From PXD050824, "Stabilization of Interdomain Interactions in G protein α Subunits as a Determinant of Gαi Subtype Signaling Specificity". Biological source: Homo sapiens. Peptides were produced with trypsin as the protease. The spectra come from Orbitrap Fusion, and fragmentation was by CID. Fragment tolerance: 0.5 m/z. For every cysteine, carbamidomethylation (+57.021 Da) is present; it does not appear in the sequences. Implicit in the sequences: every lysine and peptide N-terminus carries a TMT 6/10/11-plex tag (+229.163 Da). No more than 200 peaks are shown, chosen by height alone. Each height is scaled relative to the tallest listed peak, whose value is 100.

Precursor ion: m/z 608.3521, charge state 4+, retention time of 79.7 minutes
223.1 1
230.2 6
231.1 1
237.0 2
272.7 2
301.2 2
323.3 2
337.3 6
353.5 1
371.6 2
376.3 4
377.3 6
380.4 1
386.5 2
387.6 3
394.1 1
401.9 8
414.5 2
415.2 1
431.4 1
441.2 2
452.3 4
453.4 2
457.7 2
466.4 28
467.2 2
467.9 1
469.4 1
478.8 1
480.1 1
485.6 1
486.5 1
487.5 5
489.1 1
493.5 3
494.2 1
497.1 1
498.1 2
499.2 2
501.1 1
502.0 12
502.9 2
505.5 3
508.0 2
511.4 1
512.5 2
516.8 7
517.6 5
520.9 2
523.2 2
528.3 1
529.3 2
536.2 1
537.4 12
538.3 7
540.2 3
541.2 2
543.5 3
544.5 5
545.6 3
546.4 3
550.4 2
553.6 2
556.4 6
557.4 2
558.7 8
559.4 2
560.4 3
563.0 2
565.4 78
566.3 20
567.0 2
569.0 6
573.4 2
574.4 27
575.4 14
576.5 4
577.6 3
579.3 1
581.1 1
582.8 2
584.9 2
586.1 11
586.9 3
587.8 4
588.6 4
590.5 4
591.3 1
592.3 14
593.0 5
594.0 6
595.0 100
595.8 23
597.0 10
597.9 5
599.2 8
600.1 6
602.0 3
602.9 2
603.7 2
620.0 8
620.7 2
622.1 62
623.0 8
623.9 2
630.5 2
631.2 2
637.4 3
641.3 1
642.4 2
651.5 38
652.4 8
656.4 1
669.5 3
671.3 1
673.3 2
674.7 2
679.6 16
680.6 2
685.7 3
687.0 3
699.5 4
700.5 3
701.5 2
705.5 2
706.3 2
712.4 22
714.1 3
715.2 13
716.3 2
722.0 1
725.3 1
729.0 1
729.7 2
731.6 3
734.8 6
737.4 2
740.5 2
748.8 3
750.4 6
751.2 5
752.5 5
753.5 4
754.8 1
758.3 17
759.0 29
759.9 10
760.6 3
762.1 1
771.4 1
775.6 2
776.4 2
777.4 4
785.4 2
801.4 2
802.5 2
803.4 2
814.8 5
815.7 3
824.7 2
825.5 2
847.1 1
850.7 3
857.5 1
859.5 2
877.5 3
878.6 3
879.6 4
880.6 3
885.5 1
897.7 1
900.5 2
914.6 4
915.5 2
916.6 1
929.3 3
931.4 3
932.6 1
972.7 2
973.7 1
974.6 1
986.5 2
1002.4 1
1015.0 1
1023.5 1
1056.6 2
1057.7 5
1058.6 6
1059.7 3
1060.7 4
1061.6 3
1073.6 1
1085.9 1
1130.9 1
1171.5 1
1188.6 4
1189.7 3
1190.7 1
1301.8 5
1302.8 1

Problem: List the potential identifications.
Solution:
- RSAEEEAADLPTKPTK (99%)

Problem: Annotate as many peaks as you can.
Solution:
- 595.0: b9²⁺
- 565.4: y6²⁺
- 622.1: y7²⁺
- 651.5: b10²⁺
- 466.4: b6²⁺ or y4²⁺
- 574.4: y3
- 679.6: y8²⁺
- 575.4: y3+i
- 715.2: y9²⁺
- 502.0: b7²⁺
- 537.4: b8²⁺
- 620.0: b13³⁺
- 544.5: b3
- 376.3: y1
- 1188.6: b9
- 1189.7: b9+i

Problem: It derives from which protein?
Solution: PEST proteolytic signal-containing nuclear protein (PCNP, Q8WW12), residues 52 to 67.

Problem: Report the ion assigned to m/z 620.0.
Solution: At m/z 620.0 the ion is b13³⁺, which denotes the first 13 residues (RSAEEEAADLPTK), charge 3+.